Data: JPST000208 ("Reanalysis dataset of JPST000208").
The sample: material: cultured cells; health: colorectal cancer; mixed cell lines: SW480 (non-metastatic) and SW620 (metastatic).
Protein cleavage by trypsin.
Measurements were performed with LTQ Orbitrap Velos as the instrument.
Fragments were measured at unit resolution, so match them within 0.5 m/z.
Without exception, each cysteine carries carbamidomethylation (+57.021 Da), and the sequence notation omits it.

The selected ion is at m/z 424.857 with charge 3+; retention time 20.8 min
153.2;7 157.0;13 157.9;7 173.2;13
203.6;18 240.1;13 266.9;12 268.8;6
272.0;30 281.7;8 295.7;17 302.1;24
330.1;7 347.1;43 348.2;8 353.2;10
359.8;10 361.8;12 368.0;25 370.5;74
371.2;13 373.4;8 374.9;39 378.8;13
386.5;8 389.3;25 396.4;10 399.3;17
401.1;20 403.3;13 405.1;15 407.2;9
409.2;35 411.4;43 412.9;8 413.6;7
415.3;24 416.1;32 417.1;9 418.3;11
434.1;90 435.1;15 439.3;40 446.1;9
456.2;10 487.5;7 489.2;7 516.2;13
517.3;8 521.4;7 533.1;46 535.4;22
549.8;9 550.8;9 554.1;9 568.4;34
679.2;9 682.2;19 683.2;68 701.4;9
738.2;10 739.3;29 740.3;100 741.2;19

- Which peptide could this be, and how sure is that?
  #1 GDFSFEGEAWK	highly likely

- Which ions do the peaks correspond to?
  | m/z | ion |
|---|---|
| 533.1 | y4 |
| 295.7 | y5²⁺ |
| 434.1 | y7²⁺ |
| 173.2 | b2 |
| 407.2 | b4 |
| 554.1 | b5 |
| 683.2 | b6 |
| 740.3 | b7 |
| 370.5 | b7²⁺ |
| 516.2 | y4-NH3 |
| 302.1 | b3-H2O |
| 268.8 | b5-H2O²⁺ |
| 741.2 | b7 iso1 |

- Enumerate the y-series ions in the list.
  y4, y5 and y7.

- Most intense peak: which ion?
  The identity of the m/z 740.3 peak is b7: the first 7 residues (GDFSFEG), charge 1+.

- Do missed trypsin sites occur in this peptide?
  Count: 0.